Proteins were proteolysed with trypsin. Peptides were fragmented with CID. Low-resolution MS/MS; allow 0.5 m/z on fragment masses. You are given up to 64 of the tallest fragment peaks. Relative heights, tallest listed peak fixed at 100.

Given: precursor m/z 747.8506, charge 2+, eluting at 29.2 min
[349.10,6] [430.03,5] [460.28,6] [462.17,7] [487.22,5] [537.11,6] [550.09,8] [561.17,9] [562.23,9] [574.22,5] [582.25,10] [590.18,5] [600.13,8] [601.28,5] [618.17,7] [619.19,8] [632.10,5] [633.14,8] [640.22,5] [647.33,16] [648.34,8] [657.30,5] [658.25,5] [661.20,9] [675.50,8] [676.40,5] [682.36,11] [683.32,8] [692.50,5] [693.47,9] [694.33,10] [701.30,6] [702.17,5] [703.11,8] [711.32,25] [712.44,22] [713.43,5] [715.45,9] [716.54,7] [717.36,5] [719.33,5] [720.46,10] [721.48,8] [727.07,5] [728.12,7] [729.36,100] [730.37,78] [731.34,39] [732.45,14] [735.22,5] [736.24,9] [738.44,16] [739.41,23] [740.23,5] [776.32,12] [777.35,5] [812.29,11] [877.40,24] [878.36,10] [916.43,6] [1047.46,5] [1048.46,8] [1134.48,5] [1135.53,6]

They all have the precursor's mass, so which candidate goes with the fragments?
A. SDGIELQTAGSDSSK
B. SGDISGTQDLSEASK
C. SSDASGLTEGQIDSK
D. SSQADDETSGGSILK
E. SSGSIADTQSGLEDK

C = SSDASGLTEGQIDSK.

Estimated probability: 0.99
Explained peaks: y8 877.40, y6 647.33, y7 776.32, y8 isotope 878.36, y6 isotope 648.34, b7-H2O 600.13, b7 618.17, y4 462.17, b8-H2O 701.30, y3 349.10, y10 1047.46, b6-H2O 487.22, y7 isotope 777.35, y11 1134.48, b8 719.33